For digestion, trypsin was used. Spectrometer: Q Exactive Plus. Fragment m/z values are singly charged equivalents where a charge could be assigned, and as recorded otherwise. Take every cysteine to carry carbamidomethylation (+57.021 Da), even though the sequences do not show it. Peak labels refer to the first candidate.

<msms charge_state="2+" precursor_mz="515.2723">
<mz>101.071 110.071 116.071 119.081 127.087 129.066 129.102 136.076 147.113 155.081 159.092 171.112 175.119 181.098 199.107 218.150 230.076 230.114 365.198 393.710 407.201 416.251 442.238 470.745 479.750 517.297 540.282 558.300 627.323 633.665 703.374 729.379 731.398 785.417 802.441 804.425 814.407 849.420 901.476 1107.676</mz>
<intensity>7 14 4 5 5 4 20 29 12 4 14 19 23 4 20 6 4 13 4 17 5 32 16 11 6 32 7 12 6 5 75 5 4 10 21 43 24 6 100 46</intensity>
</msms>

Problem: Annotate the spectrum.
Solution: 147.113 -> y1 +K; 218.150 -> y2 +A; 416.251 -> y4 +PT; 517.297 -> y5 +T; 703.374 -> y6 +W; 804.425 -> y7 +T; 901.476 -> y8 +P; 479.750 -> y9++ +G; 129.066 -> b2 +AG; 129.102 -> y1-H2O; 393.710 -> y7-H2O++; 442.238 -> y8-H2O++; 470.745 -> y9-H2O++; 101.071 -> a2; 127.087 -> GP-CO internal; 155.081 -> GP internal; 171.112 -> PT-CO internal; 181.098 -> PT-H2O internal; 199.107 -> PT internal; 159.092 -> imm W

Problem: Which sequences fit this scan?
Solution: AGPTWTPTAK (confidence 99%)

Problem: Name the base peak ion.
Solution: The annotation at m/z 901.476 is y8, which stands for the last 8 residues (PTWTPTAK), charge 1+.

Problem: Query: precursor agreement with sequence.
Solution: The mass error is +0.9 ppm, as the calculated m/z is 515.2718.

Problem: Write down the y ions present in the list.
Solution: y1, y2, y4, y5, y6, y7, y8 and y9.

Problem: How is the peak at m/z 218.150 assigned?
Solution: The ion at m/z 218.150 is y2, corresponding to the last 2 residues (AK), charge 1+.